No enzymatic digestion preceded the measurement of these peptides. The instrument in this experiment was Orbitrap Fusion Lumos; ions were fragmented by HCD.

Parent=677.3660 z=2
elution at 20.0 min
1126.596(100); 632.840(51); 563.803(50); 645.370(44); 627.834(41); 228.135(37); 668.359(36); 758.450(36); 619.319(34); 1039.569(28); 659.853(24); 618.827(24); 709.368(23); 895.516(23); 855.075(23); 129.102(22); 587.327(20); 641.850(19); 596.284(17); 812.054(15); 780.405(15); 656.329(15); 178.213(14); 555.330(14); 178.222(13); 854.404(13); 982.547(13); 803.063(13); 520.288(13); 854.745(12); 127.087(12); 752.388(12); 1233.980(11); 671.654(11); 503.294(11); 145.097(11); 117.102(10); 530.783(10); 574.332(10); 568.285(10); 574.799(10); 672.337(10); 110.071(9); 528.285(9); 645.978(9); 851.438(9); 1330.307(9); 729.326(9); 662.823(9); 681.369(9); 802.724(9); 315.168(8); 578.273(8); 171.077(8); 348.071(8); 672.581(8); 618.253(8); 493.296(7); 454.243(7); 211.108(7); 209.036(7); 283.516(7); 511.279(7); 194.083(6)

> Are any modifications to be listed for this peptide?
No reportable modification.

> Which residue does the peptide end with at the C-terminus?
A, alanine.

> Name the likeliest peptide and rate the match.
VQSGSHLAAREKA, 0.99

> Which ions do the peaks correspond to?
1126.596 y11 | 632.840 b12++ | 563.803 y11++ | 645.370 y6 | 627.834 y12++ | 228.135 b2 | 668.359 precursor-H2O++ | 758.450 y7 | 619.319 y12-NH3++ | 1039.569 y10 | 618.827 y12-H2O++ | 709.368 b7 | 895.516 y8 | 596.284 b6 | 780.405 b8 | 982.547 y9 | 520.288 y10++ | 503.294 y4 | 574.332 y5 | 568.285 a6 | 110.071 imm. H | 851.438 b9 | 681.369 a7 | 315.168 b3 | 578.273 b6-H2O | 211.108 b2-NH3 | 511.279 y10-H2O++

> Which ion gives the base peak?
It is y11 at m/z 1126.596: the last 11 residues (SGSHLAAREKA), charge 1+.